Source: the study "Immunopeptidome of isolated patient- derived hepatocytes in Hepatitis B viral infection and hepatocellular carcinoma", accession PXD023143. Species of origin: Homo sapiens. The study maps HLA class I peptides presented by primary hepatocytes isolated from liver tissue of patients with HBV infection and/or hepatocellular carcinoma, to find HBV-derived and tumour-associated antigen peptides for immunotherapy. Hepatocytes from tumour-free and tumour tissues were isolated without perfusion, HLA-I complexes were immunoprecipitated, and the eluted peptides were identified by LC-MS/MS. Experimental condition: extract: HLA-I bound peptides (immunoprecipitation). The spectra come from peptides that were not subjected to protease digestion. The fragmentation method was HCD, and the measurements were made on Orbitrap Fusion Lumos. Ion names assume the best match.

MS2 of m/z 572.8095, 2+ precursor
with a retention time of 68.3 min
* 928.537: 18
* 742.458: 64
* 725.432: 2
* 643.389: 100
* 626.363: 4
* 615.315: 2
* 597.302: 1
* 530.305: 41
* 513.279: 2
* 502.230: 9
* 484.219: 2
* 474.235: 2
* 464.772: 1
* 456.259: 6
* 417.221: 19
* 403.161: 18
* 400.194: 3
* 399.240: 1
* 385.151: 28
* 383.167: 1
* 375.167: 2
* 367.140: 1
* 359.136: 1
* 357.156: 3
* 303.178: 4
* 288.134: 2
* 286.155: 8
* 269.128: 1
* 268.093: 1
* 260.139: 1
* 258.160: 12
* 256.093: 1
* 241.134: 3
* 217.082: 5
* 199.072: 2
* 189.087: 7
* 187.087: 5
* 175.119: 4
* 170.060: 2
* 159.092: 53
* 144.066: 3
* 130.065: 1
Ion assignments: 175.119: y1, 303.178: y2, 417.221: y3, 530.305: y4, 643.389: y5, 742.458: y6, 928.537: y7, 464.772: y7++, 217.082: b2, 403.161: b3, 502.230: b4, 615.315: b5, 286.155: y2-NH3, 400.194: y3-NH3, 513.279: y4-NH3, 626.363: y5-NH3, 725.432: y6-NH3, 456.259: y7-NH3++, 199.072: b2-H2O, 385.151: b3-H2O, 484.219: b4-H2O, 597.302: b5-H2O, 189.087: a2, 375.167: a3, 474.235: a4, 260.139: internal TW-CO, 288.134: internal TW, 399.240: internal WVL, 159.092: imm(W)
What it could be: {"DTWVLLNQR": "99%"}
Modifications: none
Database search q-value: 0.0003
Source protein: DNA dC->dU-editing enzyme APOBEC-3G (APOBEC3G, Q9HC16)
Observed mass: 1143.604 Da
Stretches of unproven order: D1-T2